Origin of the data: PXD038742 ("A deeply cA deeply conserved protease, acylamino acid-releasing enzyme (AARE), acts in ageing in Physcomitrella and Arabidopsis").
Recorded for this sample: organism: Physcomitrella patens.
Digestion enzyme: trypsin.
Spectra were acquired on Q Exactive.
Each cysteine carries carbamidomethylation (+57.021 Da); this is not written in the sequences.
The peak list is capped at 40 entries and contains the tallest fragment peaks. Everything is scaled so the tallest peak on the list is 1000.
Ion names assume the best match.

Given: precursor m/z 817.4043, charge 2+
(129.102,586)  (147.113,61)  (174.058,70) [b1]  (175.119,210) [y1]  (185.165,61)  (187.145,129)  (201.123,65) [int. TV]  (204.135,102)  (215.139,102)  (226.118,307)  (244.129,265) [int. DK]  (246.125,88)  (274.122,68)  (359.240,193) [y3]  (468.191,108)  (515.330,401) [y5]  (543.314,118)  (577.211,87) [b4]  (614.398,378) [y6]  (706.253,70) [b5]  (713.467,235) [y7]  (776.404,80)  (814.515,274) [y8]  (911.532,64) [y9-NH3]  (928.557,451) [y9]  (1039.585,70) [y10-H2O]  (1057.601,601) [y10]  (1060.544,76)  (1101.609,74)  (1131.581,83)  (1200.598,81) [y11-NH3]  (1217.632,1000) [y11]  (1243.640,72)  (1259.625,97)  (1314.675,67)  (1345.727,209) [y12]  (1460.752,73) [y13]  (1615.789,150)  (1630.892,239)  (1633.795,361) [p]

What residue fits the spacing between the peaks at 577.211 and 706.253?
It works out to 129.042, which fits glutamate (E) (residue mass 129.043).

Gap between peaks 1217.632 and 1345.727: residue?
They sit 128.095 apart, and that matches lysine (K) (residue mass 128.095).

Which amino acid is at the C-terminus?
R (arginine).

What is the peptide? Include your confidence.
[Acetyl]-MDKCENTVVGVALR
P(correct): 0.99

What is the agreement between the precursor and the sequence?
Error -1.4 ppm vs. calculated m/z 817.4055.

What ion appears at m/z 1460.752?
That peak, m/z 1460.752, is y13: the last 13 residues (DKCENTVVGVALR), charge 1+.